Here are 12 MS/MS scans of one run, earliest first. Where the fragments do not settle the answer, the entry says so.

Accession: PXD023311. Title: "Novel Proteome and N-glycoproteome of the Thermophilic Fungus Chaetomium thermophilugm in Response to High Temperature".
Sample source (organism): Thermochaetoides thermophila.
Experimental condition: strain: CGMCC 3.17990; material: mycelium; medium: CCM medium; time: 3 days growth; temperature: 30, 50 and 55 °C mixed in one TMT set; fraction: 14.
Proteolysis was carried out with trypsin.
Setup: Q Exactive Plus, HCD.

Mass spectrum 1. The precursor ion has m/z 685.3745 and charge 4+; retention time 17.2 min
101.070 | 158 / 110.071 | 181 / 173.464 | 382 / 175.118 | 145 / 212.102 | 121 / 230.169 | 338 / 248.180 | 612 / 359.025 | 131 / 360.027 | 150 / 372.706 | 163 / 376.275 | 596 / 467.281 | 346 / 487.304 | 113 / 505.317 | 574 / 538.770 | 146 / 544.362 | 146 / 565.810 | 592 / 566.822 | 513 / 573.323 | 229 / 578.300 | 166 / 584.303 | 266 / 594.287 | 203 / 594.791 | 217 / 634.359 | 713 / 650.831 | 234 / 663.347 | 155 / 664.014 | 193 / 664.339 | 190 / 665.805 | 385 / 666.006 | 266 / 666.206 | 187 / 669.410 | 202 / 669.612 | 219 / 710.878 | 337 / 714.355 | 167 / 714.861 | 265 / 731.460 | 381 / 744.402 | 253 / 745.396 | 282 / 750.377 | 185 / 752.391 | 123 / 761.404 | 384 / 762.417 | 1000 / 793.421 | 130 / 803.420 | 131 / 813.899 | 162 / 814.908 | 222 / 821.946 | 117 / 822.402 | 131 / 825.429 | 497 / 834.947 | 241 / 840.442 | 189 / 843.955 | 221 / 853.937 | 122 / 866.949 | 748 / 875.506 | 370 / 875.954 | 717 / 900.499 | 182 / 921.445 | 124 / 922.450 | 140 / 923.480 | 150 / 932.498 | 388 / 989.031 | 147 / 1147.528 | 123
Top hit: [+229.1629]-M[+15.9949]QAK[+229.1629]PN[+0.9840]SSTTQTLIQEEK[+229.1629], probability 0.95
Calculated mass: 2737.4776 Da
Error: -3.2 ppm
Explained intensity: 48%
Protein match: Sm protein B (CTHT_0072980, G0SHQ3)
Precursor neutral mass: 2737.469 Da
Residues whose order the peaks leave open: M1-K4, P5-N6, S7-T9
Identified fragments: 376.275 [y1]; 505.317 [y2]; 634.359 [y3]; 762.417 [y4]; 875.506 [y5]; 467.281 [b4^2]; 573.323 [b6^2]; 710.878 [b9^2]; 761.404 [b10^2]; 825.429 [b11^2]; 875.954 [b12^2]; 932.498 [b13^2]; 989.031 [b14^2]; 487.304 [y2-H2O]; 744.402 [y4-H2O]; 745.396 [y4-NH3]; 372.706 [y4-H2O^2]; 752.391 [b10-H2O^2]; 866.949 [b12-H2O^2]; 923.480 [b13-H2O^2]; 101.070 [imm(Q)]; 230.169 [whole tag]

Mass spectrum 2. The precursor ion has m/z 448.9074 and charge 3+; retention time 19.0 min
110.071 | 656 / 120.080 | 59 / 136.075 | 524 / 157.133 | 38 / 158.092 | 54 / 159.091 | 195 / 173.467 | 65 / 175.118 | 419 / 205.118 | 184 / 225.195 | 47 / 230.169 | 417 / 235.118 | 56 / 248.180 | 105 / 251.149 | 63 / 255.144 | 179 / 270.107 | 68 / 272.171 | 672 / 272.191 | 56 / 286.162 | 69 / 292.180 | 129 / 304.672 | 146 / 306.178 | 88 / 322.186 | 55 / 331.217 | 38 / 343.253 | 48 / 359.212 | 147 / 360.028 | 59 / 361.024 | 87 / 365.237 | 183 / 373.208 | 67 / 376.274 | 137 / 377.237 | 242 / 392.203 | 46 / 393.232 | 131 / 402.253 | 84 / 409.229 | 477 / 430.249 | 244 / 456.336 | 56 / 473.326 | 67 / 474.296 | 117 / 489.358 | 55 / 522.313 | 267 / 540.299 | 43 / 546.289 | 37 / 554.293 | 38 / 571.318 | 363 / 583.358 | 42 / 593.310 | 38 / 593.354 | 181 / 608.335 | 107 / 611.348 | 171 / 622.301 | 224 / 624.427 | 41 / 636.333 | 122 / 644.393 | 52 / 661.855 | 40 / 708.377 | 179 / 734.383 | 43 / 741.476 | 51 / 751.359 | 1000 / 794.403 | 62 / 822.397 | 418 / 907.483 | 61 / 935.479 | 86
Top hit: [+229.1629]-YGWDALHPR at M+1, probability 0.99
Calculated mass: 1342.6985 Da
Explained intensity: 66%
Protein match: Hpc2-related domain-containing protein (CTHT_0017310, G0S2I1)
Precursor neutral mass: 1343.700 Da (M+1 peak)
Residues whose order the peaks leave open: G2-W3
Identified fragments: 175.118 [y1]; 272.171 [y2]; 409.229 [y3]; 205.118 [y3^2]; 522.313 [y4]; 593.354 [y5]; 708.377 [y6]; 393.232 [b1]; 636.333 [b3]; 751.359 [b4]; 822.397 [b5]; 935.479 [b6]; 158.092 [y1-NH3]; 255.144 [y2-NH3]; 392.203 [y3-NH3]; 365.237 [a1]; 608.335 [a3]; 794.403 [a5]; 907.483 [a6]; 235.118 [int. HP]; 251.149 [int. LH]; 322.186 [int. ALH]; 110.071 [imm(H)]; 136.075 [imm(Y)]; 159.091 [imm(W)]; 230.169 [whole tag]

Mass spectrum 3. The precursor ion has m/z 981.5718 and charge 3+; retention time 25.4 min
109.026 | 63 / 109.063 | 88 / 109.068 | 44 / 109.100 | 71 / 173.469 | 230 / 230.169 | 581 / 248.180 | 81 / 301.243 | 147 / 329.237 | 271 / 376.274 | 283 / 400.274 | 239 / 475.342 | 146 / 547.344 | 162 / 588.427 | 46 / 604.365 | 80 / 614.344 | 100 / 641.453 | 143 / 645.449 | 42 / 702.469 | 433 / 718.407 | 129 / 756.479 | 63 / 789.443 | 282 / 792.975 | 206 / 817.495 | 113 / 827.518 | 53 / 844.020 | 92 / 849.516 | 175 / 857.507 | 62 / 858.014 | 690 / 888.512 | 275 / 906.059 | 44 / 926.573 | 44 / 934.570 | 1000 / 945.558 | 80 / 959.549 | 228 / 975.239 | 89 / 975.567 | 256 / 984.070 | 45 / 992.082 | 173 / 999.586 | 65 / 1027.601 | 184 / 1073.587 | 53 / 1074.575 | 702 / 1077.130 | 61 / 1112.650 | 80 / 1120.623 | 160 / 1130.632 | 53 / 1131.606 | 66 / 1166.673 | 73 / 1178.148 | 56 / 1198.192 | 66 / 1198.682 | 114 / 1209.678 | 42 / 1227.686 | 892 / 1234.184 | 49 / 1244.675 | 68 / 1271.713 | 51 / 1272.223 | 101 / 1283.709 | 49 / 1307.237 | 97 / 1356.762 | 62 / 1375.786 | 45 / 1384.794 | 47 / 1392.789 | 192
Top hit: [+229.1629]-VAFGNAVAN[+0.9840]GILK[+229.1629]PGQQDGGIVK[+229.1629] at M+1, probability 0.90
Calculated mass: 2940.7005 Da
Explained intensity: 85%
Protein match: Cytidine deaminase (CTHT_0057810, G0SCN0)
Precursor neutral mass: 2941.694 Da (M+1 peak)
Residues whose order the peaks leave open: G15-Q16
Identified fragments: 376.274 [y1]; 475.342 [y2]; 588.427 [y3]; 645.449 [y4]; 702.469 [y5]; 817.495 [y6]; 945.558 [y7]; 1130.632 [y9]; 1227.686 [y10]; 614.344 [y10^2]; 792.975 [y11^2]; 849.516 [y12^2]; 906.059 [y13^2]; 934.570 [y14^2]; 992.082 [y15^2]; 1027.601 [y16^2]; 1077.130 [y17^2]; 1112.650 [y18^2]; 1198.192 [y20^2]; 1271.713 [y21^2]; 1307.237 [y22^2]; 329.237 [b1]; 400.274 [b2]; 547.344 [b3]; 604.365 [b4]; 718.407 [b5]; 789.443 [b6]; 888.512 [b7]; 959.549 [b8]; 1074.575 [b9]; 1131.606 [b10]; 1244.675 [b11]; 858.014 [b13^2]; 1120.623 [b18^2]; 1234.184 [b21^2]; 1283.709 [b22^2]; 1209.678 [y10-H2O]; 301.243 [a1]; 975.239 [parent-H2O^3]; 975.567 [parent-NH3^3]; 641.453 [int. GILK[+229.1629]]; 230.169 [whole tag]; 1272.223 [y21^2+i]

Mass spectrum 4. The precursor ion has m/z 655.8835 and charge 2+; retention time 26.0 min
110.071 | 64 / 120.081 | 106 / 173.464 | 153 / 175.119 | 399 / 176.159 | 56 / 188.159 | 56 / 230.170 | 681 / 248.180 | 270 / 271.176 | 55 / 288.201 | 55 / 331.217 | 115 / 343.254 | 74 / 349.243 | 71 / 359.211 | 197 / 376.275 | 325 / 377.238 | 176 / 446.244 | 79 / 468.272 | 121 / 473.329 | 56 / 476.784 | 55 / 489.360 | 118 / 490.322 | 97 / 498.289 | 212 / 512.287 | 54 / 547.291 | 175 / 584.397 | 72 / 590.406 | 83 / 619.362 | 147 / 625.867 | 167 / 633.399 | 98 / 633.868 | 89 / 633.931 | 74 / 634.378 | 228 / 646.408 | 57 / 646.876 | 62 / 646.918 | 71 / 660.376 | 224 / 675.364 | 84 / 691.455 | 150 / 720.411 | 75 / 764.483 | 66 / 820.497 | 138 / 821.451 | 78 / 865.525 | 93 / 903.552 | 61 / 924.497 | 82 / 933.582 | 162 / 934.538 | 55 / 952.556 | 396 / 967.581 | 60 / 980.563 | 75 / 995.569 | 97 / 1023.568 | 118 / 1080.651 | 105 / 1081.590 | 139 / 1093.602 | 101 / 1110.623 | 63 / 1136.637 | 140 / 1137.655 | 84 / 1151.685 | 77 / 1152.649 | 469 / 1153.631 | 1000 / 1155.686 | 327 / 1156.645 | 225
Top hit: [+229.1629]-FLTVPVDIR plus a sodium ion in place of a proton (+21.982 Da), site not determined, probability 0.90
Protein match: Dolichyl-diphosphooligosaccharide--protein glycosyltransferase subunit STT3 (CTHT_0009650, G0S0D7)
Precursor neutral mass: 1309.752 Da
Identified fragments: 175.119 [y1]; 288.201 [y2]; 720.411 [y6]; 821.451 [y7]; 934.538 [y8]; 377.238 [b1]; 490.322 [b2]; 1023.568 [b7]; 1136.637 [b8]; 271.176 [y2-NH3]; 349.243 [a1]; 995.569 [a7]; 646.876 [parent-H2O^2]; 120.081 [imm(F)]; 230.170 [whole tag]

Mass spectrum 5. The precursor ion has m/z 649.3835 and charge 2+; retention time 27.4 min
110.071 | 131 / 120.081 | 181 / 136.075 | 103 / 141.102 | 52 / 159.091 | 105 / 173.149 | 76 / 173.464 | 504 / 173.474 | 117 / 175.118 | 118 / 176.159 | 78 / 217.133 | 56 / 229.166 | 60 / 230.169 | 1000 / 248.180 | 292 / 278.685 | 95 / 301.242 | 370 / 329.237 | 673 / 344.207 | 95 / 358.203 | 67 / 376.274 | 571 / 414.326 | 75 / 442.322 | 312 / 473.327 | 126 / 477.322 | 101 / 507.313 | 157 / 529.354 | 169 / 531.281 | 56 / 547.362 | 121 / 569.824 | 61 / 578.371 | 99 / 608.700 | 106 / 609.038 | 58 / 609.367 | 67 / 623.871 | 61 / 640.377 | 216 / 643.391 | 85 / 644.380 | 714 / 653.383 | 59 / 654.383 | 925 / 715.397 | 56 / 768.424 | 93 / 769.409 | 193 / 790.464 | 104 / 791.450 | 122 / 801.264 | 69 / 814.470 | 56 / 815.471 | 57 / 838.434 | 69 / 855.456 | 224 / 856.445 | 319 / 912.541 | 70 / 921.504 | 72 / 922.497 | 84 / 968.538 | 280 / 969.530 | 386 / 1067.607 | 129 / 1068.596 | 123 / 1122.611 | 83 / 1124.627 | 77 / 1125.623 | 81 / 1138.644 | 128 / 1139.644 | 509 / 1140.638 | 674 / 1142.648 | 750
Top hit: [+229.1629]-VLSN[+0.9840]FMK[+229.1629], probability 0.99
Calculated mass: 1296.7517 Da
Error: +0.5 ppm
Explained intensity: 50%
Protein match: Proteasome subunit alpha type (CTHT_0028210, G0S7I0)
Precursor neutral mass: 1296.752 Da
Residues whose order the peaks leave open: none
Identified fragments: 376.274 [y1]; 507.313 [y2]; 654.383 [y3]; 769.409 [y4]; 856.445 [y5]; 969.530 [y6]; 329.237 [b1]; 442.322 [b2]; 529.354 [b3]; 644.380 [b4]; 791.450 [b5]; 922.497 [b6]; 838.434 [y5-H2O]; 301.242 [a1]; 414.326 [a2]; 640.377 [parent-H2O^2]; 120.081 [imm(F)]; 230.169 [whole tag]

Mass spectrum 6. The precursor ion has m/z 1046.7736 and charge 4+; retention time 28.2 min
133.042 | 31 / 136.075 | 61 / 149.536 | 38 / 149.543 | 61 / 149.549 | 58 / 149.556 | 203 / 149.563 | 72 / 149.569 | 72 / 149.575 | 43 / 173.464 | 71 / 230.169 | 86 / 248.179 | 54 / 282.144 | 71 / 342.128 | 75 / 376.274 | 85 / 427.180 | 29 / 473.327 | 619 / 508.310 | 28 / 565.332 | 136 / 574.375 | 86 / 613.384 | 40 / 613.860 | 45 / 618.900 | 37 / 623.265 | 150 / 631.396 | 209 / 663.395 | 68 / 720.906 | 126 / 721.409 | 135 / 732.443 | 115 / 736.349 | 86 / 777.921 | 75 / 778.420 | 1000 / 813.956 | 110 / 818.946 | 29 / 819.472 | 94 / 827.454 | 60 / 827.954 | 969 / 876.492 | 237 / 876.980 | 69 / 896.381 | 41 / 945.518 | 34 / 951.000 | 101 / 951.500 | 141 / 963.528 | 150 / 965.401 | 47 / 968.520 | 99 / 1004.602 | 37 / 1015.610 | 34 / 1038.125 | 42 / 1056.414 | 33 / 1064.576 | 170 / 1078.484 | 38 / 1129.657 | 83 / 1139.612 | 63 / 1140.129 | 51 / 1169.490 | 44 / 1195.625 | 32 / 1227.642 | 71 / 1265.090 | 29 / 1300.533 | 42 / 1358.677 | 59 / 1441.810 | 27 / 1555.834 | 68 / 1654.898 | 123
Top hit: [+229.1629]-K[+229.1629]LGEENPVDDVPPSPEDLC[+57.0215]C[+57.0215]IMYTSGSTGTPK[+229.1629] at M+3, probability 0.99
Calculated mass: 4180.0623 Da
Explained intensity: 75%
Protein match: AMP-dependent synthetase/ligase domain-containing protein (CTHT_0030170, G0S3P9)
Precursor neutral mass: 4183.065 Da (M+3 peak)
Residues whose order the peaks leave open: K1-E5, P12-S14, P15-L18, C19-I21
Identified fragments: 376.274 [y1]; 473.327 [y2]; 574.375 [y3]; 631.396 [y4]; 732.443 [y5]; 819.472 [y6]; 876.492 [y7]; 963.528 [y8]; 1064.576 [y9]; 1227.642 [y10]; 1358.677 [y11]; 1015.610 [b5]; 508.310 [b5^2]; 1129.657 [b6]; 565.332 [b6^2]; 613.860 [b7^2]; 663.395 [b8^2]; 720.906 [b9^2]; 1555.834 [b10]; 778.420 [b10^2]; 1654.898 [b11]; 827.954 [b11^2]; 968.520 [b14^2]; 1195.625 [b18^2]; 613.384 [y4-H2O]; 945.518 [y8-H2O]; 818.946 [b11-H2O^2]; 282.144 [int. PPS]; 342.128 [int. PED]; 427.180 [int. PVDD]; 623.265 [int. PPSPED]; 133.042 [imm(C(cam))]; 136.075 [imm(Y)]; 230.169 [whole tag]; 721.409 [b9^2+i]

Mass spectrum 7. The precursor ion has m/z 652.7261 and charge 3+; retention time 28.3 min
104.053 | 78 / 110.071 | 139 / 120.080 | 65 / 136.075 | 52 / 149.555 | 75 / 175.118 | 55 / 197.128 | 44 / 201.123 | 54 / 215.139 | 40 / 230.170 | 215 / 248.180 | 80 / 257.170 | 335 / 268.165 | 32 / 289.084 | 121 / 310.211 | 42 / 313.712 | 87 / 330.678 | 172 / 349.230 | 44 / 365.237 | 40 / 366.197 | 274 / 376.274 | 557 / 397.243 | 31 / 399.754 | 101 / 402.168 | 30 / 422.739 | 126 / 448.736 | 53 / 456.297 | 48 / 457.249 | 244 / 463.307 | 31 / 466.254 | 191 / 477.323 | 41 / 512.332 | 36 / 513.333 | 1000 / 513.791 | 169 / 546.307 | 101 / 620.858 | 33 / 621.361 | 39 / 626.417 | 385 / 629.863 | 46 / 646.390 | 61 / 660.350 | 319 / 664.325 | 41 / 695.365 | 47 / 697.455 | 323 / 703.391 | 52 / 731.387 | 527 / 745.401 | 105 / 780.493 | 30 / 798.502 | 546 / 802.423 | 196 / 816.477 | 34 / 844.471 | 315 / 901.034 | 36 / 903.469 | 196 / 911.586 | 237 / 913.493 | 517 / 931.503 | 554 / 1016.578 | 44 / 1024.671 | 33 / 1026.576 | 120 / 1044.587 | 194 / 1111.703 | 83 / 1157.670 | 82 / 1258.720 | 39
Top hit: [+229.1629]-TTNNALSILTAIHK[+229.1629] at M+1, probability 0.99
Calculated mass: 1954.1617 Da
Explained intensity: 72%
Protein match: Uridine nucleosidase-like protein (CTHT_0053140, G0SDV6)
Precursor neutral mass: 1955.156 Da (M+1 peak)
Residues whose order the peaks leave open: T1-N3
Identified fragments: 376.274 [y1]; 513.333 [y2]; 257.170 [y2^2]; 626.417 [y3]; 313.712 [y3^2]; 697.455 [y4]; 349.230 [y4^2]; 798.502 [y5]; 399.754 [y5^2]; 911.586 [y6]; 456.297 [y6^2]; 1024.671 [y7]; 1111.703 [y8]; 546.307 [b3]; 660.350 [b4]; 731.387 [b5]; 844.471 [b6]; 931.503 [b7]; 1044.587 [b8]; 1157.670 [b9]; 1258.720 [b10]; 780.493 [y5-H2O]; 913.493 [b7-H2O]; 1026.576 [b8-H2O]; 703.391 [a5]; 816.477 [a6]; 646.390 [parent-H2O^3]; 197.128 [int. LT-H2O]; 201.123 [int. LS]; 215.139 [int. LT]; 110.071 [imm(H)]; 230.170 [whole tag]

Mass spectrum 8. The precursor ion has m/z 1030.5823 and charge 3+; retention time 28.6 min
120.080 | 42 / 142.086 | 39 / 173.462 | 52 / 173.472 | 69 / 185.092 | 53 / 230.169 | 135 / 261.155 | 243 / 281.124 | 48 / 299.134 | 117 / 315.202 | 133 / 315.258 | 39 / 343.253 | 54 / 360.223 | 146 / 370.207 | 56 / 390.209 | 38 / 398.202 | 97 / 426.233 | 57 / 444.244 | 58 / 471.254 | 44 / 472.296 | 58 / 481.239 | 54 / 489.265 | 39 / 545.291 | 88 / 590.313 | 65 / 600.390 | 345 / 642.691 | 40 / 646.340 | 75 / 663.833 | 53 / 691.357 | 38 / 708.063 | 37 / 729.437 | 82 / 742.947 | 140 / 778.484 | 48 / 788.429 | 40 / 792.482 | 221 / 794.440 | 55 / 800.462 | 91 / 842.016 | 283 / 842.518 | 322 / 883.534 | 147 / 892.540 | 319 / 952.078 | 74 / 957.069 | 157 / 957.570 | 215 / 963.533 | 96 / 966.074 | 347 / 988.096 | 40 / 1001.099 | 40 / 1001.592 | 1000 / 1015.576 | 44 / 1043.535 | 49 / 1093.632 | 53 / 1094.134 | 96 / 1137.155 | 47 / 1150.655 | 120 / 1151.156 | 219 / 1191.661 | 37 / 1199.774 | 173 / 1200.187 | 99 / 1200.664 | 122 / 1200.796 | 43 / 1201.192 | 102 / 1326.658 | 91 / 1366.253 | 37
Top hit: [+229.1629]-AVSIQNK[+229.1629]VQSLLEESTRSSTTVPR at M+1, probability 0.60
Precursor neutral mass: 3088.725 Da (M+1 peak)
Identified fragments: 472.296 [y4]; 788.429 [y14^2]; 600.390 [b4]; 842.518 [b6]; 1199.774 [b7]; 1093.632 [b16^2]; 1094.134 [b16^2+i]

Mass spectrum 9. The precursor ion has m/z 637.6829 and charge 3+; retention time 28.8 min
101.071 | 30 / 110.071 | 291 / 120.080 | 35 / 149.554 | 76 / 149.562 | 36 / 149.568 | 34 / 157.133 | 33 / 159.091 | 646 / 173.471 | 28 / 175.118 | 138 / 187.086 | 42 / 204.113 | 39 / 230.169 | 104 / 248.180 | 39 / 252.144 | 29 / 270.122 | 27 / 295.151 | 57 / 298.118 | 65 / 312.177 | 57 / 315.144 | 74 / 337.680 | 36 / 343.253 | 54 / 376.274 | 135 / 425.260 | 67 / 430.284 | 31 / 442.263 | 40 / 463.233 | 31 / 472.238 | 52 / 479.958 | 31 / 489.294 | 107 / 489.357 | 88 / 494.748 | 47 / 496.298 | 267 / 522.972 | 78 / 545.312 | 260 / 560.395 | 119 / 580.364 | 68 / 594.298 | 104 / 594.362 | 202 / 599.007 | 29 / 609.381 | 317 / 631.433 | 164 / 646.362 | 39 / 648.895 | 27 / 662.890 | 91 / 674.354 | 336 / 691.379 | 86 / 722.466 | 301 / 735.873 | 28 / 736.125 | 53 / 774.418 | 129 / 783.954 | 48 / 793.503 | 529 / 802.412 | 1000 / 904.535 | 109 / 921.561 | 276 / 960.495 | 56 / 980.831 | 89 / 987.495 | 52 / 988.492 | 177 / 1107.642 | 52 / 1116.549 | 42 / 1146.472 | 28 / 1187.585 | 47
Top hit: [+229.1629]-LSDEQWQALIALHR at M+2, probability 0.90
Calculated mass: 1908.0420 Da
Explained intensity: 70%
Protein match: DNA/RNA-binding domain-containing protein (CTHT_0014880, G0S1U8)
Precursor neutral mass: 1910.027 Da (M+2 peak)
Residues whose order the peaks leave open: none
Identified fragments: 175.118 [y1]; 312.177 [y2]; 425.260 [y3]; 496.298 [y4]; 609.381 [y5]; 722.466 [y6]; 793.503 [y7]; 921.561 [y8]; 1107.642 [y9]; 343.253 [b1]; 430.284 [b2]; 545.312 [b3]; 674.354 [b4]; 802.412 [b5]; 988.492 [b6]; 1116.549 [b7]; 1187.585 [b8]; 295.151 [y2-NH3]; 904.535 [y8-NH3]; 646.362 [a4]; 774.418 [a5]; 960.495 [a6]; 315.144 [int. QW]; 101.071 [imm(Q)]; 110.071 [imm(H)]; 159.091 [imm(W)]; 230.169 [whole tag]

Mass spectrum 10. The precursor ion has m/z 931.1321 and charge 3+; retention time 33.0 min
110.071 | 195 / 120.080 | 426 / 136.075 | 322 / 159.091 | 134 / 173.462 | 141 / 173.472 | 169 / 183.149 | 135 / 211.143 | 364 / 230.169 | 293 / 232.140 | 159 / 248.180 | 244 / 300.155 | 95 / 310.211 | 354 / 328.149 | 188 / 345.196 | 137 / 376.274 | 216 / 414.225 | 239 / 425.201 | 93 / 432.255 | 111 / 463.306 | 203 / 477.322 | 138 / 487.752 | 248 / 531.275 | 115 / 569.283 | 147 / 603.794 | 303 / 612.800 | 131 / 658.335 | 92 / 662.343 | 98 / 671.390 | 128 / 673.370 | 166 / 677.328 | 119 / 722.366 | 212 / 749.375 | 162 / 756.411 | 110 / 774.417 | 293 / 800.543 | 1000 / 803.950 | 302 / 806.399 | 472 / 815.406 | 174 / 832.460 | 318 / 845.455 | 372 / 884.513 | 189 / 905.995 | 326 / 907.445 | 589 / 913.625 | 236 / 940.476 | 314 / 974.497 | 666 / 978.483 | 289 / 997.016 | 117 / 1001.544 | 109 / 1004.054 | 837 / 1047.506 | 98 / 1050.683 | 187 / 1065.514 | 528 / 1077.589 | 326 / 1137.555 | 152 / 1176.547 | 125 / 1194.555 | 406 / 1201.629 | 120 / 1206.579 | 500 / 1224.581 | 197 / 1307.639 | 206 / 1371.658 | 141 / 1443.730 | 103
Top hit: [+229.1629]-LSN[+0.9840]GATAEYSFLLESATGSTETVGR, probability 0.95
Calculated mass: 2790.3762 Da
Error: -0.6 ppm
Explained intensity: 43%
Protein match: Anthranilate synthase component I-like protein (CTHT_0045450, G0S9D5)
Precursor neutral mass: 2790.374 Da
Residues whose order the peaks leave open: L1-A5, T20-E21, T22-V23, G24-R25
Identified fragments: 232.140 [y2]; 432.255 [y4]; 662.343 [y6]; 749.375 [y7]; 806.399 [y8]; 907.445 [y9]; 978.483 [y10]; 1065.514 [y11]; 1194.555 [y12]; 1307.639 [y13]; 673.370 [b5]; 774.417 [b6]; 845.455 [b7]; 974.497 [b8]; 1137.555 [b9]; 1224.581 [b10]; 1371.658 [b11]; 1047.506 [y11-H2O]; 1176.547 [y12-H2O]; 756.411 [b6-H2O]; 1206.579 [b10-H2O]; 120.080 [imm(F)]; 136.075 [imm(Y)]; 230.169 [whole tag]

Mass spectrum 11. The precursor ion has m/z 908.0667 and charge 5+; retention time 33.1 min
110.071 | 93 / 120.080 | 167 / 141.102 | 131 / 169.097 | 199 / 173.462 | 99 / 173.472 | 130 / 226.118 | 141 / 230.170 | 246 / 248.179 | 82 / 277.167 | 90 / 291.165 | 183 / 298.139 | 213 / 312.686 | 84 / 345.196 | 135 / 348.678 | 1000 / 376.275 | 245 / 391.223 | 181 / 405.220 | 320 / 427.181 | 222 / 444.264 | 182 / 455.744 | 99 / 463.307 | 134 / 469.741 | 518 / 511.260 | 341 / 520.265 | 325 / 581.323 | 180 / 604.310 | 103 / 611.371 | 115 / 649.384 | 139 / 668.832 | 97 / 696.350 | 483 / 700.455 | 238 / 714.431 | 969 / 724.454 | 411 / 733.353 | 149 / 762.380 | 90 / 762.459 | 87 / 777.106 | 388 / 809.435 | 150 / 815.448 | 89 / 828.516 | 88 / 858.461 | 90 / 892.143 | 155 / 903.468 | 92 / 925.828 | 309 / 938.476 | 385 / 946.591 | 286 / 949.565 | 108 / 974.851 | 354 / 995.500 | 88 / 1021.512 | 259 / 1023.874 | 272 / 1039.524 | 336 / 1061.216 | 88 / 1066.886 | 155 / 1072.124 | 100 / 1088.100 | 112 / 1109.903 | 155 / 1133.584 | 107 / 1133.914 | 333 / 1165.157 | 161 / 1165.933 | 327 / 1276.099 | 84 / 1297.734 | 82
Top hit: [+229.1629]-DVHDLETPAEEFFTTEDGEGK[+229.1629]WDLRPDAILWSK[+229.1629] at M+2, probability 0.99
Calculated mass: 4533.2949 Da
Explained intensity: 82%
Protein match: Chromatin modification-related protein EAF6 (CTHT_0056650, G0SCB7)
Precursor neutral mass: 4535.297 Da (M+2 peak)
Residues whose order the peaks leave open: G18-E19, G20-D23, L24-D27, A28-L30
Identified fragments: 376.275 [y1]; 463.307 [y2]; 649.384 [y3]; 946.591 [y6]; 714.431 [y10^2]; 1072.124 [y14^2]; 1165.157 [y16^2]; 777.106 [y16^3]; 815.448 [y17^3]; 858.461 [y18^3]; 892.143 [y19^3]; 925.828 [y20^3]; 974.851 [y21^3]; 1023.874 [y22^3]; 1066.886 [y23^3]; 1109.903 [y24^3]; 1133.584 [y25^3]; 1165.933 [y26^3]; 345.196 [b1]; 444.264 [b2]; 581.323 [b3]; 291.165 [b3^2]; 696.350 [b4]; 348.678 [b4^2]; 809.435 [b5]; 405.220 [b5^2]; 938.476 [b6]; 469.741 [b6^2]; 1039.524 [b7]; 520.265 [b7^2]; 604.310 [b9^2]; 668.832 [b10^2]; 733.353 [b11^2]; 1297.734 [y9-NH3]; 1021.512 [b7-H2O]; 511.260 [b7-H2O^2]; 141.102 [int. PA-CO]; 169.097 [int. PA]; 298.139 [int. PAE]; 427.181 [int. PAEE]; 110.071 [imm(H)]; 120.080 [imm(F)]; 230.170 [whole tag]; 1133.914 [y25^3+i]

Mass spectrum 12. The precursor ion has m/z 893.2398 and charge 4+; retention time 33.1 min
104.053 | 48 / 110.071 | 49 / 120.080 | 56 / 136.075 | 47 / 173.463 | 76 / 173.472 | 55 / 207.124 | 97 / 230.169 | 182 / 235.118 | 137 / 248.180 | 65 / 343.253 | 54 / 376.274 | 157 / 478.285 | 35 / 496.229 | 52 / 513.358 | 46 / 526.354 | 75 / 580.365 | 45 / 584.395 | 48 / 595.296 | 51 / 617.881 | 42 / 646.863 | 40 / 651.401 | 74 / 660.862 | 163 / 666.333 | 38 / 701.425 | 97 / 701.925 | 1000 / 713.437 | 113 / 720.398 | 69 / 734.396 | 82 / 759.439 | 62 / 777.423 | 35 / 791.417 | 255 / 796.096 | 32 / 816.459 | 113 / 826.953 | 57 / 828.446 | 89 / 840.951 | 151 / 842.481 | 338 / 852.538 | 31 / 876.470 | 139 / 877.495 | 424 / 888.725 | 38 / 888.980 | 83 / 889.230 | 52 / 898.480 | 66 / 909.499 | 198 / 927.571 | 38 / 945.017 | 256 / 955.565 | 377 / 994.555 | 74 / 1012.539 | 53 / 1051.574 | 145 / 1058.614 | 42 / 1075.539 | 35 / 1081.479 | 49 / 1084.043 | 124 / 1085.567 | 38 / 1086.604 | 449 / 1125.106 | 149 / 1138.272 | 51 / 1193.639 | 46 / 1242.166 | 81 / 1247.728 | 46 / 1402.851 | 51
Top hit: [+229.1629]-LGLAEELMPHFNVAWNDPAK[+229.1629]PEAGFK[+229.1629] at M+1, probability 0.90
Calculated mass: 3567.9157 Da
Explained intensity: 88%
Protein match: Acetyl-CoA carboxylase-like protein (CTHT_0021690, G0S3L5)
Precursor neutral mass: 3568.930 Da (M+1 peak)
Residues whose order the peaks leave open: G2-L3, P18-A19, P21-E22, G24-F25
Identified fragments: 376.274 [y1]; 580.365 [y3]; 651.401 [y4]; 877.495 [y6]; 617.881 [y7^2]; 1402.851 [y9]; 701.925 [y9^2]; 759.439 [y10^2]; 816.459 [y11^2]; 909.499 [y12^2]; 945.017 [y13^2]; 994.555 [y14^2]; 1051.574 [y15^2]; 1125.106 [y16^2]; 1193.639 [y17^2]; 796.096 [y17^3]; 1242.166 [y18^2]; 828.446 [y18^3]; 343.253 [b1]; 513.358 [b3]; 584.395 [b4]; 713.437 [b5]; 842.481 [b6]; 955.565 [b7]; 1086.604 [b8]; 660.862 [b10^2]; 734.396 [b11^2]; 791.417 [b12^2]; 840.951 [b13^2]; 876.470 [b14^2]; 1084.043 [b17^2]; 1075.539 [b17-NH3^2]; 927.571 [a7]; 1058.614 [a8]; 888.725 [parent-NH3^4]; 207.124 [int. PH-CO]; 235.118 [int. PH]; 496.229 [int. PHFN]; 526.354 [int. PAK[+229.1629]]; 595.296 [int. PHFNV]; 666.333 [int. PHFNVA]; 104.053 [imm(M)]; 110.071 [imm(H)]; 120.080 [imm(F)]; 230.169 [whole tag]; 888.980 [parent-NH3^4+i]; 889.230 [parent-NH3^4+2i]